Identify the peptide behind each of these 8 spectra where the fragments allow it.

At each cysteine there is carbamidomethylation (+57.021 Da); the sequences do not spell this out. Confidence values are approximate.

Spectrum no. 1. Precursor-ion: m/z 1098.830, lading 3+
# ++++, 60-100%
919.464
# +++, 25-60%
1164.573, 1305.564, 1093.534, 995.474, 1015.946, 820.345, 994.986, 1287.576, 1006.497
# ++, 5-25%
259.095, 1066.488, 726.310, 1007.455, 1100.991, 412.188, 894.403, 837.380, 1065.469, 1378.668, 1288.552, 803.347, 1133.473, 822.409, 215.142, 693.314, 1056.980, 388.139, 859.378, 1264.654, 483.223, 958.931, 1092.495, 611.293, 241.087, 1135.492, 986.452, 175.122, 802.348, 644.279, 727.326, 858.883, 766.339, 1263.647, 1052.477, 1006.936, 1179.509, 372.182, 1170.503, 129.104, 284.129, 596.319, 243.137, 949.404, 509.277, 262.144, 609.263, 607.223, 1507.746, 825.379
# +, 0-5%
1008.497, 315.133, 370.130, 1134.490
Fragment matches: 509.277 is y_4 | 596.319 is y_5 +S | 822.409 is y_7 +PE | 919.464 is y_8 +P | 1006.497 is y_9 +S | 1093.534 is y_10 +S | 1164.573 is y_11 +A | 1263.647 is y_12 +V | 1378.668 is y_13 +D | 994.986 is y_19²⁺ | 820.345 is b_7 | 1133.473 is b_10 +PTD | 1305.564 is b_12 +TA | 858.883 is b_16²⁺ | 894.403 is b_17²⁺ +A | 1015.946 is b_19²⁺ +QD | 1065.469 is b_20²⁺ +V | 1100.991 is b_21²⁺ +A | 129.104 is y_1-H2O | 986.452 is y_19-NH3²⁺ | 802.348 is b_7-H2O | 1287.576 is b_12-H2O | 644.279 is b_12-H2O²⁺ | 949.404 is b_18-H2O²⁺ | 1006.936 is b_19-H2O²⁺ | 1056.980 is b_20-NH3²⁺ | 1135.492 is b_22-H2O²⁺ | 1179.509 is b_23-NH3²⁺ | 1092.495 is precursor-H2O³⁺ | 284.129 is internal PGE | 315.133 is internal GEQ | 412.188 is internal PGEQ | 483.223 is internal PGEQA | 803.347 is b_7-H2O isotope | 859.378 is b_16²⁺ isotope | 1264.654 is y_12 isotope
Peptide: EFHHGPDPTDTAPGEQAQDVASSPPESSFQK as its M+1 isotope (confidence 0.90)
Intensity explained: 68%; Order not shown by the fragments: E1-D7, P8-D10, T11-A12, P13-Q16, P25-E26, S28-K31

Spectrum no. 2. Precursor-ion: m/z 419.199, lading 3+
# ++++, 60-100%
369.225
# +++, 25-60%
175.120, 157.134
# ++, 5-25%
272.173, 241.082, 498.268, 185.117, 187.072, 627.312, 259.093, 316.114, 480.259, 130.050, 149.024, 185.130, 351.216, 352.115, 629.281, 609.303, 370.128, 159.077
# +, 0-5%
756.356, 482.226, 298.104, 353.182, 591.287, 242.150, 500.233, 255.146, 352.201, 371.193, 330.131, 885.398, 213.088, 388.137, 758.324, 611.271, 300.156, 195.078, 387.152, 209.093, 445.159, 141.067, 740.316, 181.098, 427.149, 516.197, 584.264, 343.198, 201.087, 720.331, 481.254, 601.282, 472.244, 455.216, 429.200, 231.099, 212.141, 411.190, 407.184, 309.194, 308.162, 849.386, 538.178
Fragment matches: 175.120 is y_1 +R | 272.173 is y_2 +P | 369.225 is y_3 +P | 185.117 is y_3²⁺ | 498.268 is y_4 +E | 627.312 is y_5 +E | 756.356 is y_6 +E | 885.398 is y_7 +E | 185.130 is b_2 +AL | 242.150 is b_3 +G | 371.193 is b_4 +E | 500.233 is b_5 +E | 629.281 is b_6 +E | 758.324 is b_7 +E | 255.146 is y_2-NH3 | 351.216 is y_3-H2O | 352.201 is y_3-NH3 | 480.259 is y_4-H2O | 609.303 is y_5-H2O | 584.264 is y_10-NH3²⁺ | 353.182 is b_4-H2O | 482.226 is b_5-H2O | 611.271 is b_6-H2O | 740.316 is b_7-H2O | 157.134 is a_2 | 343.198 is a_4 | 472.244 is a_5 | 601.282 is a_6 | 159.077 is internal GE-CO | 187.072 is internal GE | 231.099 is internal EE-CO | 241.082 is internal EE-H2O | 259.093 is internal EE | 298.104 is internal GEE-H2O | 300.156 is internal LGE | 316.114 is internal GEE | 370.128 is internal EEE-H2O | 388.137 is internal EEE | 429.200 is internal LGEE | 445.159 is internal GEEE
Peptide: ALGEEEEEPPR (confidence 0.99)
Intensity explained: 86%; Order not shown by the fragments: A1-L2

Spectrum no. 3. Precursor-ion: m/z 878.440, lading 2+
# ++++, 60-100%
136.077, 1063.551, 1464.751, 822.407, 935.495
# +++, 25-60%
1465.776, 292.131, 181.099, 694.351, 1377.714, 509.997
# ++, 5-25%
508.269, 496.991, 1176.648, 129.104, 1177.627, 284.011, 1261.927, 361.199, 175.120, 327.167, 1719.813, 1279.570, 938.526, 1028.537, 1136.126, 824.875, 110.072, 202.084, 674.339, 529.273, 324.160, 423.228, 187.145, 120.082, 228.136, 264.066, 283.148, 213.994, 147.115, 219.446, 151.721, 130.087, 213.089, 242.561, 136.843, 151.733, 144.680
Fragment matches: 175.120 is y_1 +R | 361.199 is y_2 +W | 508.269 is y_3 +F | 694.351 is y_4 +W | 822.407 is y_5 +Q | 935.495 is y_6 +I | 1063.551 is y_7 +Q | 1176.648 is y_8 +I | 1377.714 is y_10 +NS | 1464.751 is y_11 +S | 292.131 is b_2 +YQ | 202.084 is internal SN | 120.082 is immonium F | 136.077 is immonium Y
Peptide: YQSNSIQIQWFWR (confidence 0.99)
Intensity explained: 58%; Order not shown by the fragments: Y1-Q2, N4-S5

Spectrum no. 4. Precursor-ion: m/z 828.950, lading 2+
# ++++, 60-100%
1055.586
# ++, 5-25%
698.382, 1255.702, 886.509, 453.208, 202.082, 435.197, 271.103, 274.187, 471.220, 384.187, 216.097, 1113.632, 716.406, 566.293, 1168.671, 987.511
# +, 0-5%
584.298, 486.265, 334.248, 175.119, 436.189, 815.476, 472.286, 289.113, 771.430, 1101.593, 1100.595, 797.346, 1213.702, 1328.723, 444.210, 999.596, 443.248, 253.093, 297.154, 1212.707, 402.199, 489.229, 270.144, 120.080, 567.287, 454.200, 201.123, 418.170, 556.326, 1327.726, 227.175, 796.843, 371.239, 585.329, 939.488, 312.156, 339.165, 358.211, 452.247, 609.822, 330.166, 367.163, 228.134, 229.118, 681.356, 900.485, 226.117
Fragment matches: 175.119 is y_1 +R | 716.406 is y_6 | 815.476 is y_7 +V | 886.509 is y_8 +A | 999.596 is y_9 +L | 1113.632 is y_10 +N | 1212.707 is y_11 +V | 1327.726 is y_12 +D | 216.097 is b_2 +TN | 444.210 is b_4 +LD | 358.211 is y_3-NH3 | 585.329 is y_5-NH3 | 312.156 is b_3-NH3 | 1213.702 is y_11 isotope | 1328.723 is y_12 isotope
Peptide: TNLDVNLAVNNLLSR as its M+1 isotope (confidence 0.55) or TN(+0.98)LDVNLAVNNLLSR (confidence 0.30)
The extra dalton could be deamidation or an isotope peak.
Further peaks fit a co-eluting peptide: NSSISIPFIPETPVR/2 at m/z 828.95, with 202.082 is b_2 | 274.187 is y_2 | 289.113 is b_3 | 371.239 is y_3 | 402.199 is b_4 | 472.286 is y_4 | 489.229 is b_5 | 698.382 is y_6 | 1055.586 is y_9 | 1168.671 is y_10 | 1255.702 is y_11

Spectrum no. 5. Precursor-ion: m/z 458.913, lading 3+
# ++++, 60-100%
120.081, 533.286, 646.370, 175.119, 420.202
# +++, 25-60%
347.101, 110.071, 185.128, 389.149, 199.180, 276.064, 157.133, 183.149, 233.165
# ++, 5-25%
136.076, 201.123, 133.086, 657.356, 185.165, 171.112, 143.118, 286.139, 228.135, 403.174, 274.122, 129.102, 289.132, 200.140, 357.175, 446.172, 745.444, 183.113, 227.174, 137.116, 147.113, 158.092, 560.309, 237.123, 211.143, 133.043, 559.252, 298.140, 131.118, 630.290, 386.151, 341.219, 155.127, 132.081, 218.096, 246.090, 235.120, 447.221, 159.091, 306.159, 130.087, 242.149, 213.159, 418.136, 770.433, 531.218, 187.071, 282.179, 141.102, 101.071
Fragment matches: 175.119 is y_1 +R | 306.159 is y_2 +M | 420.202 is y_3 +N | 533.286 is y_4 +L | 646.370 is y_5 +L | 745.444 is y_6 +V | 274.122 is b_2 +LC | 389.149 is b_3 +D | 559.252 is b_5 +AV | 630.290 is b_6 +A | 158.092 is y_1-NH3 | 289.132 is y_2-NH3 | 403.174 is y_3-NH3 | 242.149 is internal AVA | 286.139 is internal DAV | 341.219 is internal LLN | 347.101 is internal CDA | 357.175 is internal DAVA | 446.172 is internal CDAV | 133.043 is immonium C(cam)
Peptide: LCDAVAVLLNMR (confidence 0.99)
Intensity explained: 42%; Order not shown by the fragments: L1-C2, A4-V5

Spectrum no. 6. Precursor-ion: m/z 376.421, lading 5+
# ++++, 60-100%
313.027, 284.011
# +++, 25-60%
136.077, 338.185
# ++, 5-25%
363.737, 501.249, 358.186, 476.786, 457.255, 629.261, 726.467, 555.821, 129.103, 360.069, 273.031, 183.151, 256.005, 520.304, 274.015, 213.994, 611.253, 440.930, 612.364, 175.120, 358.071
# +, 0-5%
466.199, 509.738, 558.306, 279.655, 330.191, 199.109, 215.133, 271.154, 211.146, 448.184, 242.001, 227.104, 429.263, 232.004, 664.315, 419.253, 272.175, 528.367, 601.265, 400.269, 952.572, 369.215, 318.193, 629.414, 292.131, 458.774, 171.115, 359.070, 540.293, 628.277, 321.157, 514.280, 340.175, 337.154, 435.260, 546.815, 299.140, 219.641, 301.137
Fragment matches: 175.120 is y_1 +R | 272.175 is y_2 +P | 400.269 is y_3 +K | 528.367 is y_4 +K | 629.414 is y_5 +T | 726.467 is y_6 +P | 363.737 is y_6²⁺ | 952.572 is y_8 +PE | 476.786 is y_8²⁺ | 318.193 is y_8³⁺ | 520.304 is y_9²⁺ +S | 555.821 is y_10²⁺ +A | 612.364 is y_11²⁺ +L | 440.930 is y_12³⁺ +P | 271.154 is b_2 +RN | 358.186 is b_3 +S | 457.255 is b_4 +V | 558.306 is b_5 +T | 279.655 is b_5²⁺ | 419.253 is y_7-H2O²⁺ | 546.815 is y_10-H2O²⁺ | 340.175 is b_3-H2O | 540.293 is b_5-H2O | 330.191 is a_3 | 429.263 is a_4 | 369.215 is internal PLAS
Peptide: RNSVTPLASPEPTKKPR (confidence 0.99)
Intensity explained: 27%; Order not shown by the fragments: R1-N2, P10-E11

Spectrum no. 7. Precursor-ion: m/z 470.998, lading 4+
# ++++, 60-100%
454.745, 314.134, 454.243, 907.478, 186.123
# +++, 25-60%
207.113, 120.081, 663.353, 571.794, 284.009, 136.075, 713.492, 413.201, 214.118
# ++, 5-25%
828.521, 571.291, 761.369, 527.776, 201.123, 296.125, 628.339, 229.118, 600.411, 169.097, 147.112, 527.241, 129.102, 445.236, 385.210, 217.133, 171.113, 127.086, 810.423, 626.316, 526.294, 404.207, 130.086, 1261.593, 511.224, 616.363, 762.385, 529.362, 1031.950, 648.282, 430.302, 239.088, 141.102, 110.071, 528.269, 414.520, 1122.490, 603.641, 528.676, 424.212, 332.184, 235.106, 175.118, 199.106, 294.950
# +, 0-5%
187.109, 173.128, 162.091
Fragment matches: 147.112 is y_1 +K | 526.294 is y_4 +EHL | 663.353 is y_5 +H | 332.184 is y_5²⁺ | 810.423 is y_6 +F | 907.478 is y_7 +P | 454.243 is y_7²⁺ | 527.776 is y_8²⁺ +F | 571.291 is y_9²⁺ +S | 214.118 is b_2 +NV | 527.241 is b_5 +PTD | 626.316 is b_6 +V | 129.102 is y_1-H2O | 130.086 is y_1-NH3 | 445.236 is y_7-H2O²⁺ | 186.123 is a_2 | 296.125 is internal PTD-H2O | 314.134 is internal PTD | 413.201 is internal VPTD | 761.369 is internal PFHEHL | 110.071 is immonium H | 120.081 is immonium F | 454.745 is y_7²⁺ isotope | 571.794 is y_9²⁺ isotope
Peptide: NVPTDVLSFPFHEHLK as its M+1 isotope (confidence 0.90)
Intensity explained: 65%; Order not shown by the fragments: N1-V2, P3-D5, E13-L15

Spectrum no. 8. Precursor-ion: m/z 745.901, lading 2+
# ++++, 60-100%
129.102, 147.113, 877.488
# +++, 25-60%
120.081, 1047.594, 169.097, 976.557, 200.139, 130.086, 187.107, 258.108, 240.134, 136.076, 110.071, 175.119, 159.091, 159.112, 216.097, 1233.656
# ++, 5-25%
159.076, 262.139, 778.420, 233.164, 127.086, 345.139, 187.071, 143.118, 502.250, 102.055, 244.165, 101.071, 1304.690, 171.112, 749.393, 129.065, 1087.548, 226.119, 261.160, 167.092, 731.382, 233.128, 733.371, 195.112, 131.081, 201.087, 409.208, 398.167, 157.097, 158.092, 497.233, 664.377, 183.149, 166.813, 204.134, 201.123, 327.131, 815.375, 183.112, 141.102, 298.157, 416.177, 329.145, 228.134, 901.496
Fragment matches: 147.113 is y_1 +K | 262.139 is y_2 +D | 409.208 is y_3 +F | 664.377 is y_5 +RV | 778.420 is y_6 +N | 877.488 is y_7 +V | 976.557 is y_8 +V | 1047.594 is y_9 +A | 1233.656 is y_11 +GE | 1304.690 is y_12 +A | 187.107 is b_2 +VS | 129.102 is y_1-H2O | 130.086 is y_1-NH3 | 169.097 is b_2-H2O | 240.134 is b_3-H2O | 497.233 is b_6-H2O | 159.112 is a_2 | 101.071 is internal AG-CO | 129.065 is internal AG | 131.081 is internal SA-CO | 143.118 is internal AV-CO | 159.076 is internal SA | 171.112 is internal AV | 187.071 is internal GE | 201.087 is internal EA | 216.097 is internal SAG | 258.108 is internal AGE | 329.145 is internal AGEA | 345.139 is internal SAGE | 102.055 is immonium E | 120.081 is immonium F
Peptide: VSAGEAVVNRVFDK (confidence 0.99)
Intensity explained: 66%; Order not shown by the fragments: V1-S2, G4-E5, R10-V11

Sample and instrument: Taxon: Homo sapiens. Enzymatic digestion was performed using trypsin. For these spectra the fragmentation method was HCD.